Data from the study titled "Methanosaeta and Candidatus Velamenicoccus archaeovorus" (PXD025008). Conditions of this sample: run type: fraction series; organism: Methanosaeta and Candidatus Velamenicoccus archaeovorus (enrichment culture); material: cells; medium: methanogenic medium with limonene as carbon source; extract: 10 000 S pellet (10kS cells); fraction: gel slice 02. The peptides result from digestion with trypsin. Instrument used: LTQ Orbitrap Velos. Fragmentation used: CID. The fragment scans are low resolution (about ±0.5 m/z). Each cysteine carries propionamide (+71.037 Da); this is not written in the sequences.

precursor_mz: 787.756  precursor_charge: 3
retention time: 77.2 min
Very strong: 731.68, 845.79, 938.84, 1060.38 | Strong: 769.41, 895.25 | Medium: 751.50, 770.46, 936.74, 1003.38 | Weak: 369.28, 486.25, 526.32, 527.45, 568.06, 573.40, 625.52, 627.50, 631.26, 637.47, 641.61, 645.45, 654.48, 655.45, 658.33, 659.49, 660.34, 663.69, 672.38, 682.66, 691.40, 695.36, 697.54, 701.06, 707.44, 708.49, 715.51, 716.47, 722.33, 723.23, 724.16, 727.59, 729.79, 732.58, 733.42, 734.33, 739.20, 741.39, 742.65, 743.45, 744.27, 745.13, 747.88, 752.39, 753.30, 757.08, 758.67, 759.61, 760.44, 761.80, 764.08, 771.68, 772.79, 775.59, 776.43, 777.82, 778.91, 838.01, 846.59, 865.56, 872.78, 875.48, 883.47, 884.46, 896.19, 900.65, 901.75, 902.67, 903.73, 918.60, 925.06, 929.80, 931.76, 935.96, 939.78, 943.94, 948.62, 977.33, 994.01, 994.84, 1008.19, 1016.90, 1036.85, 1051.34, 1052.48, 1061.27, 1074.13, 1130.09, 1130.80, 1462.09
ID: IENESVDIPDDVVHLIAEIIK
Assignment confidence: high
Other possibilities: none close
Mods: none; Formula: C105H173N25O36; Calculated monoisotopic mass: 2360.2475 Da; Observed mass: 2360.246 Da; Order not fixed by the main ion series: I1-E2, S5-V6, D7-I8, P9-V13, H14-K21
Marked peaks: 486.25 b4 | 672.38 b6 | 731.68 y13^2+ | 769.41 b7-H2O | 770.46 b7-H2O isotope | 845.79 y15^2+ | 895.25 y16^2+ or b16^2+ | 936.74 y8 | 938.84 y17^2+ | 1003.38 y18^2+ | 1060.38 y19^2+